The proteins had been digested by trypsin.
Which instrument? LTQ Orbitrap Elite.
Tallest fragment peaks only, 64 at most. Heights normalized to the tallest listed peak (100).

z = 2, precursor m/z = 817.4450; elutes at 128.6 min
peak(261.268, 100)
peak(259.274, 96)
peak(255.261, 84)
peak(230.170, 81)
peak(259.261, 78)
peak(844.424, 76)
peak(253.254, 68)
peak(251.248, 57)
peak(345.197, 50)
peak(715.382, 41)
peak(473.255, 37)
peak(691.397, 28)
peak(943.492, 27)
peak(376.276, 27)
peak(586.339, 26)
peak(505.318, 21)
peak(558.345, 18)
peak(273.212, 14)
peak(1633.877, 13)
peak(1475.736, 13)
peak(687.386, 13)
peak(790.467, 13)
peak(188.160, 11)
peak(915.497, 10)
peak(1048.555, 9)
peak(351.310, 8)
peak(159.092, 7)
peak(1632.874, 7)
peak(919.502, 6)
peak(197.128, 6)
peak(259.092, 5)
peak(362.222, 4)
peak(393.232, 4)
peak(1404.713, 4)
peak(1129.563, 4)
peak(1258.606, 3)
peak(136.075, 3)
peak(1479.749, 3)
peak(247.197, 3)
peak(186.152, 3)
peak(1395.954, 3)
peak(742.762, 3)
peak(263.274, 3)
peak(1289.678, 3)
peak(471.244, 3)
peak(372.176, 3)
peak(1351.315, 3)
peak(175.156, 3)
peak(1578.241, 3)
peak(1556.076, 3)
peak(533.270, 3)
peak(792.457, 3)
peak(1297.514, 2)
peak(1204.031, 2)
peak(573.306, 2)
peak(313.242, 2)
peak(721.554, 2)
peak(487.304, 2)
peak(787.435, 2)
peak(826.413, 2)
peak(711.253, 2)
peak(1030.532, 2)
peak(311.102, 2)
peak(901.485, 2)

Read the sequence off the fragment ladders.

The precursor at m/z 817.4450 with charge 2+ has a neutral mass of 1632.875 Da.

The y series is read from the C-terminus and starts from water plus a proton (19.018):
y1 376.276: +357.258 = K(+229.16)
y2 505.318: +129.042 = E
y3 691.397: +186.079 = W
y4 790.467: +99.070 = V
y5 919.502: +129.035 = E
y6 1048.555: +129.053 = E
Between the last y ion and the whole peptide (MH+): 585.33 = an unassigned stretch

Series: b; read from: N-terminus; start: a proton (1.007):
b1 345.197: +344.190 = D with the terminal +229.16
b2 473.255: +128.058 = Q
b3 586.339: +113.084 = L/I
b4 715.382: +129.043 = E
b5 844.424: +129.042 = E
b6 943.492: +99.068 = V
b7 1129.563: +186.071 = W
b8 1258.606: +129.043 = E
Final b -> MH+ less water: 357.27 = K(+229.16)

Record: peptide [TMT6plex]-DQLEEVWEK[TMT6plex], matched; mass 1632.876 Da, calculated. The masses do not tell L from I, so that choice is not read from the ladders.

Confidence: 99%
Peak assignments: 230.170 -> intact tag, 844.424 -> b5, 345.197 -> b1, 715.382 -> b4, 473.255 -> b2, 691.397 -> y3, 943.492 -> b6, 376.276 -> y1, 586.339 -> b3, 505.318 -> y2, 558.345 -> a3, 1633.877 -> precursor, 687.386 -> a4, 790.467 -> y4, 915.497 -> a6, 1048.555 -> y6, 159.092 -> imm. W, 919.502 -> y5, 1129.563 -> b7, 1258.606 -> b8, 471.244 -> internal-LEEV, 372.176 -> internal-LEE, 487.304 -> y2-H2O, 826.413 -> b5-H2O, 1030.532 -> y6-H2O